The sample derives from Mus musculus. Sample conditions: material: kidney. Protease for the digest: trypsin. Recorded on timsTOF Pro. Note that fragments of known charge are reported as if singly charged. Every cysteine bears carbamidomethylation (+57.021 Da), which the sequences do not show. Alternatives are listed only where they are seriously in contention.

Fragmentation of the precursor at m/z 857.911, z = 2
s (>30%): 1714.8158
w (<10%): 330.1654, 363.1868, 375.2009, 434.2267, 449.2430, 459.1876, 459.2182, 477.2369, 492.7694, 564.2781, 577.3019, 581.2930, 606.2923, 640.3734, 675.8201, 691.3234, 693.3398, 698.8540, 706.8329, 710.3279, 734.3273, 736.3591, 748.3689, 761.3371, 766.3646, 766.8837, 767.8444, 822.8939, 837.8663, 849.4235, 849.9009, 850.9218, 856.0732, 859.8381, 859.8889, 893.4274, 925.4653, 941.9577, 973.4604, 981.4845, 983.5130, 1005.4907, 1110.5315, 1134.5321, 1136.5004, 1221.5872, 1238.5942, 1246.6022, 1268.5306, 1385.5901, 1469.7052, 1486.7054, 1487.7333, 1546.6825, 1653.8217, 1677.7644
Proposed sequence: EVTFQEGK[hydroxyisobutyryl]EFAESK (90%)
Mods: hydroxyisobutyrylation on K8; Backbone bonds with an ion: 9 of 13; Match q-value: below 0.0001; Species: Mus musculus; Residues whose order the peaks leave open: E1-V2, G7-K8, E12-K14
Fragment assignments:
- 363.1868: y3
- 434.2267: y4
- 581.2930: y5
- 710.3279: y6
- 981.4845: y8
- 1110.5315: y9
- 1238.5942: y10
- 693.3398: y11 2+
- 1486.7054: y12
- 330.1654: b3
- 477.2369: b4
- 734.3273: b6
- 1005.4907: b8
- 1134.5321: b9
- 459.2182: b4-H2O
- 449.2430: a4
- 1714.8158: precursor